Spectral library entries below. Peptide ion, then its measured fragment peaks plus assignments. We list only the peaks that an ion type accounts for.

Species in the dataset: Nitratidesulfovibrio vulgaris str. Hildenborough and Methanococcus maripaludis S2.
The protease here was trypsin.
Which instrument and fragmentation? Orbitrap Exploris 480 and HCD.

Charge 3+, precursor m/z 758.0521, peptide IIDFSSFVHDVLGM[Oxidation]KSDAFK
110.072 87 immonium H
120.081 124 immonium F
129.103 376 y1-H2O
130.087 51 y1-NH3
147.113 88 y1
199.182 999 a2
227.176 268 b2
294.183 73 y2
342.204 233 b3
365.220 102 y3
567.285 65 y5
682.338 76 y12 2+
682.845 85 y12 2+ isotope
835.439 60 y8-CH4SO
892.450 99 y16 2+
899.436 113 y8
948.517 59 y9-CH4SO
965.991 64 y17 2+
1012.517 69 y9
1014.981 120 y18-NH3 2+
1023.505 220 y18 2+
1111.597 56 y10
1162.613 62 y11-CH4SO
1226.630 61 y11
1363.679 90 y12
1364.677 96 y12 isotope
Probability: 0.99

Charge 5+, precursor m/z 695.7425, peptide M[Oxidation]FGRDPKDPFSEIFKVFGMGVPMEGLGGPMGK
102.055 84 immonium E
104.053 135 immonium M
120.081 148 immonium F
129.102 144 y1-H2O
201.106 342 internal-PM-CO
204.135 178 y2
228.135 149 internal-GLG
229.101 235 internal-PM
358.144 289 internal-PME
415.165 196 internal-PMEG
432.227 130 y4
482.221 92 b8 2+
489.249 179 y5
528.254 124 y11-H2O 2+
537.261 999 y11 2+
546.272 728 y6
559.265 88 b5-CH4SO
623.261 579 b5
659.356 104 y7
712.321 120 b12 2+
716.377 549 y8
768.378 128 b20 3+
768.713 202 b20 3+ isotope
768.865 146 b13 2+
769.368 254 b13 2+ isotope
801.399 129 b21 3+
801.734 215 b21 3+ isotope
827.413 81 y9-H2O
842.397 128 b14 2+
842.900 182 b14 2+ isotope
845.421 513 y9
848.415 75 b7
906.449 79 b15 2+
906.946 99 b15 2+ isotope
955.977 95 b16 2+
963.435 183 b8
976.461 236 y10
1073.517 281 y11
1152.063 106 b20 2+
1152.558 238 b20 2+ isotope
1201.595 110 b21 2+
1202.097 197 b21 2+ isotope
Probability: 0.99

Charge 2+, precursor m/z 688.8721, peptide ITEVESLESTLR
102.055 55 immonium E
175.120 118 y1
183.114 64 internal-SL-H2O
187.145 249 a2
197.129 282 b2-H2O
201.124 105 internal-SL
203.103 52 internal-TE-CO
211.109 54 internal-EV-H2O
213.087 37 internal-TE-H2O
215.140 227 b2
229.118 86 internal-EV
231.099 160 internal-TE
288.204 27 y2
312.157 32 internal-TEV-H2O
326.172 376 b3-H2O
330.168 104 internal-TEV
344.184 160 b3
389.253 37 y3
415.257 52 a4
443.251 54 b4
459.207 54 internal-TEVE
476.285 185 y4
517.279 23 y9 2+
572.293 22 b5
587.319 21 y5-H2O
605.328 308 y5
679.865 27 precursor-H2O 2+
718.413 207 y6
787.433 25 y7-H2O
805.445 679 y7
916.476 92 y8-H2O
934.488 999 y8
1033.556 569 y9
1144.588 77 y10-H2O
1162.600 607 y10
1245.629 36 y11-H2O
1263.645 232 y11
Probability: 0.99

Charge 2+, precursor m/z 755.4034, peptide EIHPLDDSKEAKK
110.072 286 immonium H
129.103 73 y1-H2O
147.113 31 y1
200.141 23 internal-AK
215.140 38 a2
235.121 34 internal-HP
251.152 25 internal-IH
275.210 40 y2
346.246 52 y3
352.202 13 a3
362.184 224 b3-H2O
380.195 736 b3
475.293 26 y4
477.249 17 b4
556.804 19 y10-H2O 2+
565.809 124 y10 2+
590.333 14 b5
609.298 15 b11-H2O 2+
618.308 13 b11 2+
625.332 168 y11-H2O 2+
634.338 447 y11 2+
673.344 81 b12-H2O 2+
682.350 138 b12 2+
687.356 14 b6-H2O
690.419 76 y6
690.881 47 y12 2+
705.358 25 b6
746.398 658 precursor-H2O 2+
802.377 20 b7-H2O
805.444 61 y7
820.388 30 b7
920.470 52 y8
1033.566 57 y9
1035.524 20 b9
1112.593 72 y10-H2O
1130.610 999 y10
1146.550 33 b10-H2O
1164.551 33 b10
1217.592 25 b11-H2O
1235.601 40 b11
1267.667 30 y11
1363.686 14 b12
Probability: 0.99

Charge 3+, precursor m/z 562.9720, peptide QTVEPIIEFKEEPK
101.071 95 a1
102.055 231 immonium E
120.081 388 immonium F
129.102 477 y1-H2O
147.113 135 y1
173.128 98 internal-TV-CO
183.149 325 internal-PI-CO
201.124 139 internal-TV
211.144 228 internal-PI
212.104 115 b2-H2O
229.119 140 internal-VE
244.166 519 y2
355.198 85 y3-H2O
389.210 112 y6 2+
440.212 283 b4-H2O
444.727 82 y7-H2O 2+
502.252 128 y4
510.275 293 y8 2+
534.255 79 internal-EFKE
537.266 191 b5-H2O
556.967 400 precursor-H2O 3+
566.815 113 y9 2+
615.344 999 y10 2+
630.350 171 y5
650.352 389 b6-H2O
670.860 389 y11-H2O 2+
679.863 109 y11 2+
713.362 96 b12-H2O 2+
763.440 96 b7-H2O
777.415 391 y6
888.445 86 y7-H2O
892.478 108 b8-H2O
906.458 535 y7
1019.541 608 y8
1132.624 84 y9
1229.681 124 y10
Probability: 0.99